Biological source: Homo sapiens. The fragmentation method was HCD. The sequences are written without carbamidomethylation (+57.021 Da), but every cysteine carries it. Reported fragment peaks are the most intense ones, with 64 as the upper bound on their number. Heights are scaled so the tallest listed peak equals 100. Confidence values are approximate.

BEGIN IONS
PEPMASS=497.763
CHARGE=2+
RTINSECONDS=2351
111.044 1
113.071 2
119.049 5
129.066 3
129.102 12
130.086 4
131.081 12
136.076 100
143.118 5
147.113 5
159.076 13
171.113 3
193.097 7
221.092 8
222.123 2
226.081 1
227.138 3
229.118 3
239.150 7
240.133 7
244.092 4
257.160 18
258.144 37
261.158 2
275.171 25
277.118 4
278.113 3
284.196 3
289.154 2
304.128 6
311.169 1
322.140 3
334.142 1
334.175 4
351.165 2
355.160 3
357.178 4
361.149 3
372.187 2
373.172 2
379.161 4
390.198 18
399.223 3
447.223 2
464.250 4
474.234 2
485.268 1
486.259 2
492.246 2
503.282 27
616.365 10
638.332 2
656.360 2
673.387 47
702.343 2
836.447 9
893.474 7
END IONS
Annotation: 147.113 -> y1 +K, 275.171 -> y2 +Q, 390.198 -> y3 +D, 503.282 -> y4 +L, 616.365 -> y5 +I, 673.387 -> y6 +G, 836.447 -> y7 +Y, 893.474 -> y8 +G, 159.076 -> b2 +TG, 322.140 -> b3 +Y, 379.161 -> b4 +G, 492.246 -> b5 +I, 129.102 -> y1-H2O, 130.086 -> y1-NH3, 257.160 -> y2-H2O, 258.144 -> y2-NH3, 372.187 -> y3-H2O, 373.172 -> y3-NH3, 485.268 -> y4-H2O, 486.259 -> y4-NH3, 656.360 -> y6-NH3, 304.128 -> b3-H2O, 361.149 -> b4-H2O, 474.234 -> b5-H2O, 702.343 -> b7-H2O, 131.081 -> a2, 351.165 -> a4, 464.250 -> a5, 143.118 -> internal GI-CO, 171.113 -> internal GI, 193.097 -> internal GY-CO, 221.092 -> internal GY, 229.118 -> internal LD, 244.092 -> internal DQ, 278.113 -> internal GYG, 284.196 -> internal GIL, 334.175 -> internal YGI, 357.178 -> internal LDQ, 399.223 -> internal GILD, 136.076 -> Imm-Y
Assignment: TGYGILDQK
Confidence: 99%
Competing matches: none in contention
Modified residues: none; Molecular formula: C44H71N11O15; Monoisotopic mass: 993.5131 Da; Intensity explained: 90%; Protein: Protein canopy homolog 3 (CNPY3, Q9BT09); Protein's organism: Homo sapiens; Order taken from the database: none